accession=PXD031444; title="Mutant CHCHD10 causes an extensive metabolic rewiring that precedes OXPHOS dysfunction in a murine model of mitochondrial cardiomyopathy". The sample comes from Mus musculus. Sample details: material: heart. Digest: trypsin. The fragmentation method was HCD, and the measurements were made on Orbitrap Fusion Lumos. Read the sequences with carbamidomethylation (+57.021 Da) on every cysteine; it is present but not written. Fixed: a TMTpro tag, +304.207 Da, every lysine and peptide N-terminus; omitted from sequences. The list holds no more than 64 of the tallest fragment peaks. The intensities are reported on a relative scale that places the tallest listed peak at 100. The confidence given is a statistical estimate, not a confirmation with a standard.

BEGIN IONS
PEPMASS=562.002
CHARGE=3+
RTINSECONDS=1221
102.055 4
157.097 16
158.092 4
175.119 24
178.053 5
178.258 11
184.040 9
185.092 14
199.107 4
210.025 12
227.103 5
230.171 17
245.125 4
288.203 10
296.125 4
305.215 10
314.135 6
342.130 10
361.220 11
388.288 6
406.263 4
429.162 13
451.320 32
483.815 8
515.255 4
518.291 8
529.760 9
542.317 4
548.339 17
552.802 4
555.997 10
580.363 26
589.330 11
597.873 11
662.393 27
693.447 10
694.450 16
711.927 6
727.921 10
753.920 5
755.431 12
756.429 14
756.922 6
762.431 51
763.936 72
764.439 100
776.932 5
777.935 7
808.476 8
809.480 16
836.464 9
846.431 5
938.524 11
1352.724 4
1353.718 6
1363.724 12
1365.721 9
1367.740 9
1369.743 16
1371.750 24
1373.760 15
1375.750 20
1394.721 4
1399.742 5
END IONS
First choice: TKQEVEVSR
ID confidence: high, 99%
Elemental formula: C60[13C]14H128N16[15N]4O23; Calculated mass: 1682.9812 Da; Matched intensity: 18%; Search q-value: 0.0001; From protein: Ubiquitin carboxyl-terminal hydrolase 10 (Usp10, P52479); Position in protein: 657-665; Precursor neutral mass: 1682.984 Da; Residues whose order the peaks leave open: none
Assignments:
- 175.119: y(1)
- 361.220: y(3)
- 589.330: y(5)
- 846.431: y(7)
- 406.263: b(1)
- 483.815: b(3)^2
- 548.339: b(4)^2
- 597.873: b(5)^2
- 662.393: b(6)^2
- 711.927: b(7)^2
- 158.092: y(1)-NH3
- 245.125: y(2)-NH3
- 555.997: parent-H2O^3
- 102.055: imm E
- 305.215: tag ion